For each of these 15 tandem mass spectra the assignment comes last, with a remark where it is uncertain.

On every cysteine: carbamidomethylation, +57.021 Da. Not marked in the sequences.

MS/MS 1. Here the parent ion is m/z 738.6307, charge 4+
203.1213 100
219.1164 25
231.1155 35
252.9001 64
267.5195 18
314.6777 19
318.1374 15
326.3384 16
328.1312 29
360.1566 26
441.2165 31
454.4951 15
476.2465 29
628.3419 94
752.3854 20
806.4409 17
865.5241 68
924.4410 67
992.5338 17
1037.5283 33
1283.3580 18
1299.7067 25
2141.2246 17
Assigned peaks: a2 = 203.1213, b2 = 231.1155, b3 = 360.1566, b4-H2O = 441.2165, y8 = 865.5241, y12 = 1299.7067
Candidates, best first:
* MVEVLAEEAHVVTPM[Oxidation]SEFAGQIHAIVK - 0.55

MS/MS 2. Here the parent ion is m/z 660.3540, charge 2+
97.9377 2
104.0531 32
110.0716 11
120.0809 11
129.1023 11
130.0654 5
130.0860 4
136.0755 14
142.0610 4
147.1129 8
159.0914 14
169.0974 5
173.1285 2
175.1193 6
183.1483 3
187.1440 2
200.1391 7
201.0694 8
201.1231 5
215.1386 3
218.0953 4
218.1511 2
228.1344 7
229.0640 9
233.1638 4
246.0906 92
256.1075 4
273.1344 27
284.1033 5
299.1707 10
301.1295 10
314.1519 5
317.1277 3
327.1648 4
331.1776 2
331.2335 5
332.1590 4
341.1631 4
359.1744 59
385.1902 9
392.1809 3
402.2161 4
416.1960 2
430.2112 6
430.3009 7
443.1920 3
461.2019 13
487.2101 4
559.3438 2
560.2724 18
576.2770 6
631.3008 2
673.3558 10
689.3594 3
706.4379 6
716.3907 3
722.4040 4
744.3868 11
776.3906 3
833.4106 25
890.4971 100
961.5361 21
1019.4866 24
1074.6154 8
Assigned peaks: imm M = 104.0531, y1-H2O = 129.1023, y1-NH3 = 130.0860, imm Y = 136.0755, y1 = 147.1129, internal-AP = 169.0974, y2-H2O = 200.1391, y2-NH3 = 201.1231, a2 = 218.0953, y2 = 218.1511, internal-NL = 228.1344, b2-NH3 = 229.0640, b2 = 246.0906, internal-NLA = 299.1707, a3 = 331.1776, y3 = 331.2335, internal-PAY = 332.1590, b3-H2O = 341.1631, b3 = 359.1744, internal-YEV = 392.1809, a4 = 402.2161, b4 = 430.2112, y4 = 430.3009, internal-PAYE = 461.2019, y5 = 559.3438, internal-PAYEV = 560.2724, internal-PAYEVL = 673.3558, y6 = 722.4040, y8 = 890.4971, y9 = 961.5361, y10 = 1074.6154
Candidates, best first:
* MNLAPAYEVLAK - 0.99
Modified residues: none
Chemical formula: C60H98N14O17S
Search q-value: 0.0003

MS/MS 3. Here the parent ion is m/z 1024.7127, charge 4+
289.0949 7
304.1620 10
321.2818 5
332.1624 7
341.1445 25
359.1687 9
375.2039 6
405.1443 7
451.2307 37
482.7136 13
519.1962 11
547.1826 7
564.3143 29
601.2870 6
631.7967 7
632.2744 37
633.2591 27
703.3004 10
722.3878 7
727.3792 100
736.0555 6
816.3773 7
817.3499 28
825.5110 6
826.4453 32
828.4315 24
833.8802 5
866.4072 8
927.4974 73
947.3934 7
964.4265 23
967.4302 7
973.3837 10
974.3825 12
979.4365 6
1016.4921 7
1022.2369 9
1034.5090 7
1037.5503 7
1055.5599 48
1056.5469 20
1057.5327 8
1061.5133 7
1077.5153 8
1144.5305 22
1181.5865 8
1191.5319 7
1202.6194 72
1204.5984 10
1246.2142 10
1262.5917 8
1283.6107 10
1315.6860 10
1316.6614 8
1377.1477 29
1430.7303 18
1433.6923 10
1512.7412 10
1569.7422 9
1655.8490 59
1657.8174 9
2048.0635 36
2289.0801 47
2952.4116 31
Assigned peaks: internal-CQ = 289.0949, y2 = 304.1620, b3-CH4SO = 341.1445, internal-NFL = 375.2039, b3 = 405.1443, y3 = 451.2307, b4 = 519.1962, internal-CQEE = 547.1826, y4 = 564.3143, b5 = 632.2744, b6 = 703.3004, y5 = 727.3792, b7 = 817.3499, y6 = 826.4453, y13++ = 828.4315, y7 = 927.4974, b8-NH3 = 947.3934, b8 = 964.4265, y8-H2O = 1037.5503, y8 = 1055.5599, b9 = 1077.5153, y18++ = 1144.5305, b10 = 1191.5319, y9 = 1202.6194, b11 = 1262.5917, y10 = 1315.6860, y11 = 1430.7303, y13 = 1655.8490
Candidates, best first:
* M[Oxidation]QENIANFLNACQEEPFNCNPQDLFQTVYLFER - 0.99
Modified residues: oxidation on M1
Chemical formula: C179H263N47O58S3
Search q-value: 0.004
Protein: Uncharacterized protein (NEMVEDRAFT_v1g200105, A7RPE6)
Taxon: Nematostella vectensis

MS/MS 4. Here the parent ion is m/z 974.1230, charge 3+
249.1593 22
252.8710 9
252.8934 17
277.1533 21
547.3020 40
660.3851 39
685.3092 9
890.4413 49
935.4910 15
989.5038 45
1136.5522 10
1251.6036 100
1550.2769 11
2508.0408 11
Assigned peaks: a2 = 249.1593, b2 = 277.1533, y5 = 547.3020, y6 = 660.3851, y8 = 890.4413, y9 = 989.5038, y11 = 1251.6036
Candidates, best first:
* YIITTCM[Oxidation]DPWATSIDFVDDLGAIMR - 0.85
Modified residues: oxidation on M7
Chemical formula: C129H198N30O41S3
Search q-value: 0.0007
Protein: Uncharacterized protein (NEMVEDRAFT_v1g208016, A7S7J3)
Taxon: Nematostella vectensis

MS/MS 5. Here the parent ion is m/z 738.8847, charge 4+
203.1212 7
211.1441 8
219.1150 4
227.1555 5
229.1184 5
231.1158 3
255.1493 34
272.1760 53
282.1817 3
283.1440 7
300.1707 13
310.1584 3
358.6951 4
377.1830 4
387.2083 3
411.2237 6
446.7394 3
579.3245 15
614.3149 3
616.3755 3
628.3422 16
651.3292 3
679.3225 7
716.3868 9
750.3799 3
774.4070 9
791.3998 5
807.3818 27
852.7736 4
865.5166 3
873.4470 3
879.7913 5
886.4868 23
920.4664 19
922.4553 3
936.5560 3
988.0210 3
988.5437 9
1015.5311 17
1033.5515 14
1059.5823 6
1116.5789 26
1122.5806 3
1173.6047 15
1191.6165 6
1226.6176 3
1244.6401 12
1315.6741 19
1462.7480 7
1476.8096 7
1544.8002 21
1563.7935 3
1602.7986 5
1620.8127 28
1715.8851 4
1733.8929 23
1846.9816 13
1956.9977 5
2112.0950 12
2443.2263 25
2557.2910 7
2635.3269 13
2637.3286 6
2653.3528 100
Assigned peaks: internal-LP = 211.1441, internal-FA = 219.1150, a2 = 272.1760, internal-PLA = 282.1817, b2 = 300.1707, y6++ = 358.6951, internal-GTFA = 377.1830, y7++ = 387.2083, internal-PLAE = 411.2237, y5 = 579.3245, y11-NH3++ = 614.3149, internal-PLAEMH = 679.3225, y6 = 716.3868, y21+++ = 791.3998, y23+++ = 852.7736, y8 = 886.4868, y18++ = 988.0210, y9 = 1015.5311, y10 = 1116.5789, y11-H2O = 1226.6176, y11 = 1244.6401, y12 = 1315.6741, y13 = 1462.7480, y14 = 1563.7935, y15-H2O = 1602.7986, y15 = 1620.8127, y16-H2O = 1715.8851, y16 = 1733.8929, y17 = 1846.9816, y19 = 2112.0950, y22 = 2443.2263, y24-H2O = 2635.3269, y24 = 2653.3528
Candidates, best first:
* WLPLAEMHQILGTFAQTELGHGTFVR - 0.99
Modified residues: none
Chemical formula: C136H206N36O36S
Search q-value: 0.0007
Protein: Acyl-coenzyme A oxidase (NEMVEDRAFT_v1g170851, A7SI32)
Taxon: Nematostella vectensis

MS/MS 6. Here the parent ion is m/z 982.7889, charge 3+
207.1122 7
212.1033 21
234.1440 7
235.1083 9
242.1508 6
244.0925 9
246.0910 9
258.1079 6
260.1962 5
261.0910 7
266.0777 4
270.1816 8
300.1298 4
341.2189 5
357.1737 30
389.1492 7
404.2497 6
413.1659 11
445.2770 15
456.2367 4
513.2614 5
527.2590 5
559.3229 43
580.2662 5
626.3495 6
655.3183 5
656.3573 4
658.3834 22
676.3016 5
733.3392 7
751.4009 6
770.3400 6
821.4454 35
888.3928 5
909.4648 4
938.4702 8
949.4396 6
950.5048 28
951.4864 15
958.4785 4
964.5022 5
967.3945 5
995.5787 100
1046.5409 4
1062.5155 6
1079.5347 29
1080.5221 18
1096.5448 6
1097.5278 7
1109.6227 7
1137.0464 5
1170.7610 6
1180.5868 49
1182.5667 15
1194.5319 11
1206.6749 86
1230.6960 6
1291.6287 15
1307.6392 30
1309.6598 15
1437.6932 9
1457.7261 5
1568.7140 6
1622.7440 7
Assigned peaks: y2 = 260.1962, b3 = 270.1816, internal-NGQ = 300.1298, b4 = 341.2189, internal-CLD = 389.1492, y4 = 445.2770, y5 = 559.3229, y6 = 658.3834, y7 = 821.4454, b9 = 949.4396, y8 = 950.5048, y9-NH3 = 1062.5155, y9 = 1079.5347, y10 = 1180.5868, b11 = 1194.5319, y11-NH3 = 1291.6287, y12 = 1437.6932, y13 = 1568.7140, y14-NH3 = 1622.7440
Candidates, best first:
* GVLACLDGYMNIAMEQTEEYVNGQLK - 0.90
Modified residues: only the fixed ones
Chemical formula: C126H200N32O43S3
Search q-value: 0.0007
Protein: U6 snRNA-associated Sm-like protein LSm6 (NEMVEDRAFT_v1g193817, A7SUU3)
Taxon: Nematostella vectensis

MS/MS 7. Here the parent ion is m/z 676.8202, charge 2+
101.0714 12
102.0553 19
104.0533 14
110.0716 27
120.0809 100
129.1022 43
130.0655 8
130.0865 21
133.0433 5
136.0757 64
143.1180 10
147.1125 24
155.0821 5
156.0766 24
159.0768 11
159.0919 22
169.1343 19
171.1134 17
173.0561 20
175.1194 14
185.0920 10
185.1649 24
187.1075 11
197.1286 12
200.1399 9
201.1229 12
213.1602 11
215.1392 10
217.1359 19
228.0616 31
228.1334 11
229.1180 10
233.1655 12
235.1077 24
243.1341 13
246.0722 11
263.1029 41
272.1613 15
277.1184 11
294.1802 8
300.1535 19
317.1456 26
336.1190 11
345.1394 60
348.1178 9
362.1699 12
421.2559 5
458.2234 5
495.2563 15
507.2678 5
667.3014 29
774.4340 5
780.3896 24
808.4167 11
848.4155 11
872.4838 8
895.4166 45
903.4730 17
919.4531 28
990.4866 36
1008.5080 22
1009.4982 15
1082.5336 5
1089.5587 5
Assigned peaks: none made
Candidates, best first: no confident match

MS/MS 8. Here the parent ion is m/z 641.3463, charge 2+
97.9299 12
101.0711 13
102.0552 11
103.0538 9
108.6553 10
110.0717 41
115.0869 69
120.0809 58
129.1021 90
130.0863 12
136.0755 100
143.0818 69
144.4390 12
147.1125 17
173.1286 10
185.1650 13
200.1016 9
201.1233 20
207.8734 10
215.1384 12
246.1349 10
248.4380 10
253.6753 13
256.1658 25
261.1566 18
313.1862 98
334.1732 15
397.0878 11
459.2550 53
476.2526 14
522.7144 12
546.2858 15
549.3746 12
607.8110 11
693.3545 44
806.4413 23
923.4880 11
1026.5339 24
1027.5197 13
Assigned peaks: none made
Candidates, best first: no reliable match

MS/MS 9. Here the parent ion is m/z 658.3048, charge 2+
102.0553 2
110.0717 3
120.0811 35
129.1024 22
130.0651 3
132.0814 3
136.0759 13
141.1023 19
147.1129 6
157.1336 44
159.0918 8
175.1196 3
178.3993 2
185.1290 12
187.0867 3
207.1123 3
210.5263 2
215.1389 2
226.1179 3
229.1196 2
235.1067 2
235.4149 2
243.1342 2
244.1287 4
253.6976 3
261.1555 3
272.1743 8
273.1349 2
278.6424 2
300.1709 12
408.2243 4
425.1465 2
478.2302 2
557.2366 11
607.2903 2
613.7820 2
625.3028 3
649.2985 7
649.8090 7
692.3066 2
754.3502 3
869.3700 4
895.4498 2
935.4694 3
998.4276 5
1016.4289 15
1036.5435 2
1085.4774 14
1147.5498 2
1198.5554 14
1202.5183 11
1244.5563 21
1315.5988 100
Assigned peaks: none made
Candidates, best first: not identified

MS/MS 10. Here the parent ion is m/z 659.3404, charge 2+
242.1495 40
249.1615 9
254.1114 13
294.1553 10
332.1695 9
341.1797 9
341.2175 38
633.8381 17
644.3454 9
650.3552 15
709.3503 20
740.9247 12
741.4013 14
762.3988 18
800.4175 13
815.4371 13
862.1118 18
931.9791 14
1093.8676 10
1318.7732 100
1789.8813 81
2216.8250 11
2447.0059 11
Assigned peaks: none made
Candidates, best first: no confident match

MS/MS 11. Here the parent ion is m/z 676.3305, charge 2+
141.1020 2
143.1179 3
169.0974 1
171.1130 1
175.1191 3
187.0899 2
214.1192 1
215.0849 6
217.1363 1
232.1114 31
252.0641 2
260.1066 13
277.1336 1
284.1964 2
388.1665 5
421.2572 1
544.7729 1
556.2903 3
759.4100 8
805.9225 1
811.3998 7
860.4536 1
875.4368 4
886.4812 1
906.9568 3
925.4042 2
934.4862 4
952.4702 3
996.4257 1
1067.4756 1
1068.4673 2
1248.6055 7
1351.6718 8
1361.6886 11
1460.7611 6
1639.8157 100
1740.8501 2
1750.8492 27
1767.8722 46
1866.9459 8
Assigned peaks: none made
Candidates, best first: no peptide assigned

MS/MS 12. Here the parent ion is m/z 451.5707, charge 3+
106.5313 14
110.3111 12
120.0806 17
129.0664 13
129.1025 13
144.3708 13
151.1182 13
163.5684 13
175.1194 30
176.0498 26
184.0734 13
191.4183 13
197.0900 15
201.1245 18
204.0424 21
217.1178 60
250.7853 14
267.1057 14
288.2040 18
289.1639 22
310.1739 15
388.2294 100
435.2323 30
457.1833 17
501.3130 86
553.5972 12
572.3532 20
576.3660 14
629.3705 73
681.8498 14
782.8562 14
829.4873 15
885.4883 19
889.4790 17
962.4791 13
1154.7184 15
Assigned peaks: none made
Candidates, best first: unknown

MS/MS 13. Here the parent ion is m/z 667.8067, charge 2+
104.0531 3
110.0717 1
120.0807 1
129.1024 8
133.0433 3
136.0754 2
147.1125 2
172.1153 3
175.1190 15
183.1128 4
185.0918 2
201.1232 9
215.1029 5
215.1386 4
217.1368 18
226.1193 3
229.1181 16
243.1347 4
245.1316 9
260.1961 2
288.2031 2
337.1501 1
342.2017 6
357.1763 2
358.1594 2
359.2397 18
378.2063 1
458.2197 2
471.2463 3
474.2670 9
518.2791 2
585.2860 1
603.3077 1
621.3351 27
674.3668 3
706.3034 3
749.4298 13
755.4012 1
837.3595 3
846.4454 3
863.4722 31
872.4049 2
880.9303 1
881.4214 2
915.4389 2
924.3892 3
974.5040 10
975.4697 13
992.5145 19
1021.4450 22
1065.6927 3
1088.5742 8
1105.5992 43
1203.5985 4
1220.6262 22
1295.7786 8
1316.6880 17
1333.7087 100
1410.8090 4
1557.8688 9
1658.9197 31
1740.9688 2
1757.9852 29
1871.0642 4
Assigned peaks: imm M = 104.0531, y1 = 175.1190, b2 = 215.1029, y7 = 837.3595, y8 = 924.3892, y9 = 1021.4450
Candidates, best first:
* VDVPSMGMEVDR - 0.75

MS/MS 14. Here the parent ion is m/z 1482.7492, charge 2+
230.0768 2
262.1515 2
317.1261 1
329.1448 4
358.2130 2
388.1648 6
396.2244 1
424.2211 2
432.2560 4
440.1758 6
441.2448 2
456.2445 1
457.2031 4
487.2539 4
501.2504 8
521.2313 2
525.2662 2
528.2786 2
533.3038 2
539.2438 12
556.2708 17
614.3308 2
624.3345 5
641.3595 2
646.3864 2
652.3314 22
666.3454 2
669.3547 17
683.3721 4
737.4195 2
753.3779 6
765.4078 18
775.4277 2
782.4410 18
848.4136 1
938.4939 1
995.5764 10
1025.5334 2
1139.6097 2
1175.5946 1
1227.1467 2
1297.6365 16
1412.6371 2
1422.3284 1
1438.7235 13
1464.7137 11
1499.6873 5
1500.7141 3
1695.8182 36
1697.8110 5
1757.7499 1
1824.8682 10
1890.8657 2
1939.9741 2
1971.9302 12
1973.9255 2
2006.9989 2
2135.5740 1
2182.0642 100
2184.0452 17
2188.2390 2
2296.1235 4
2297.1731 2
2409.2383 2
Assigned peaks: b2 = 230.0768, y2 = 262.1515, b3 = 329.1448, internal-PIF = 358.2130, y4 = 432.2560, b5-NH3 = 440.1758, b5 = 457.2031, internal-PIFE = 487.2539, a6 = 528.2786, y5 = 533.3038, b6-NH3 = 539.2438, b6 = 556.2708, a7 = 641.3595, y6 = 646.3864, b7-NH3 = 652.3314, b7 = 669.3547, internal-PIFEPV = 683.3721, b8-NH3 = 765.4078, y7 = 775.4277, b8 = 782.4410, y16++ = 848.4136, y8 = 938.4939, y9 = 1025.5334, y12 = 1297.6365, y14 = 1499.6873, y16 = 1695.8182, y17 = 1824.8682, y18 = 1971.9302, y20 = 2182.0642
Candidates, best first:
* DNVAGVLLPIFEPVSDGTNSYELTGLSR at M+1 - 0.90
Modified residues: none
Chemical formula: C131H207N33O45

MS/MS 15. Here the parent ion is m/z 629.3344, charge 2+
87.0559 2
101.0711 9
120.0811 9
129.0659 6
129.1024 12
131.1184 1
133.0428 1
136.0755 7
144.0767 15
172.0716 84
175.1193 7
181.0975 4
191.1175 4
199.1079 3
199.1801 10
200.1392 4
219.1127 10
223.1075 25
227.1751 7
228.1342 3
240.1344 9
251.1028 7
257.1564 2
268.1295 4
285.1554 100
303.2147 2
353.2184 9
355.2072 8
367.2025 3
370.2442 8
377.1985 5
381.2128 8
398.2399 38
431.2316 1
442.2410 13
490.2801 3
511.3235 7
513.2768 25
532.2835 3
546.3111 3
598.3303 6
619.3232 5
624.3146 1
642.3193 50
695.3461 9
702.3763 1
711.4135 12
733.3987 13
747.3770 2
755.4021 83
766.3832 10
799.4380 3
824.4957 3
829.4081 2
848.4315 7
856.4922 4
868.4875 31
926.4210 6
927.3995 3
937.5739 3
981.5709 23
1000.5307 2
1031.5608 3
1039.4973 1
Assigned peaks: none made
Candidates, best first: unassigned

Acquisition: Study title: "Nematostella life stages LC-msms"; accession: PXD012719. Sample from Nematostella vectensis. Protein cleavage by trypsin. Instrument of acquisition: Q Exactive. The peak lists were processed by MaxQuant, which moves fragments of known charge to their 1+ m/z.